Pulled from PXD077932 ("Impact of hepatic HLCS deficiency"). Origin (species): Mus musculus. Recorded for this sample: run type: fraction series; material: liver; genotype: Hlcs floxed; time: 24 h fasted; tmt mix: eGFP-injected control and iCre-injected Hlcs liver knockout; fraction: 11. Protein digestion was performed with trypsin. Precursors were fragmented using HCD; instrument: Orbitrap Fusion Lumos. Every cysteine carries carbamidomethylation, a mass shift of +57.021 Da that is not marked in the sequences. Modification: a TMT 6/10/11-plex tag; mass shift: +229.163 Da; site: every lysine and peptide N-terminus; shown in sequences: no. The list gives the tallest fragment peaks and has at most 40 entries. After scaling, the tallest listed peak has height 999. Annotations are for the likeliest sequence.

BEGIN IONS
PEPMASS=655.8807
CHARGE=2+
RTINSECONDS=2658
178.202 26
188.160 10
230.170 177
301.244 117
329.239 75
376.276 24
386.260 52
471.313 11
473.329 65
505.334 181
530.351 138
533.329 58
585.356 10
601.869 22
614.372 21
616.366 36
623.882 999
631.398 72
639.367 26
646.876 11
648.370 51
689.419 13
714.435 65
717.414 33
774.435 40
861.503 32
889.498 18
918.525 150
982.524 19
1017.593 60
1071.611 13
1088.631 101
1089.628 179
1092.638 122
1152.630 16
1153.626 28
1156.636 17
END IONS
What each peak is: prec-64^2+ 623.88, a3 505.33, tag ion 230.17, y7-64 918.53, y3 530.35, a1 301.24, b1 329.24, y4 631.40, y5-64 714.44, y2 473.33, b3 533.33, b2 386.26, b6-64 774.44, b4-64 616.37, b5-64 717.41, y6-64 861.50, y1 376.28, y4-17 614.37, y7 982.52, prec-18^2+ 646.88
Peptide call: VGFM(ox)TGPK
Assignment confidence: 99%
PTMs: oxidation on M4; Calculated mass: 1309.7470 Da; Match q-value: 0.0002; Source protein: Kynurenine/alpha-aminoadipate aminotransferase, mitochondrial (Aadat, Q9WVM8); Species: Mus musculus; Order taken from the database: none